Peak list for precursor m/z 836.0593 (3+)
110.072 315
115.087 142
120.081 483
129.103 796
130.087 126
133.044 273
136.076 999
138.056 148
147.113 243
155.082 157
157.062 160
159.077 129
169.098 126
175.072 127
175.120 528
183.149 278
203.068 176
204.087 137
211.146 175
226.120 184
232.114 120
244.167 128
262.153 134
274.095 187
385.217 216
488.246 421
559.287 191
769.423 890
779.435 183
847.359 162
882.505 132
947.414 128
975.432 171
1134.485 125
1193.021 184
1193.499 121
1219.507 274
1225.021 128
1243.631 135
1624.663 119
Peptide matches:
1) RLSACGSACQGTEGSTDLPLAPESR	probable
Modifications: none | Precursor error: -1.1 ppm | Intensity explained: 27% | Cleavages seen: 6 of 24 | Organism: Homo sapiens | Measured neutral mass: 2505.156 Da | Residues the ladder does not order: R1-D17, P19-L20, P22-E23
Marked peaks:
175.120 y1 +R
262.153 y2 +S
488.246 y4 +PE
559.287 y5 +A
769.423 y7 +PL
385.217 y7(2+)
882.505 y8 +L
1624.663 b17

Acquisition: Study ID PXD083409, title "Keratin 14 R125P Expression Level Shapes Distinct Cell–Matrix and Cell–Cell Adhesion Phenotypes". In terms of species, the sample is from Homo sapiens. Conditions of this sample: material: integrin adhesion complexes from keratinocytes; time: 72 h culture; extract: DTBP-crosslinked integrin adhesion complex isolation, in-gel trypsin digestion. Digestion of the proteins employed trypsin. Acquired on Q Exactive HF.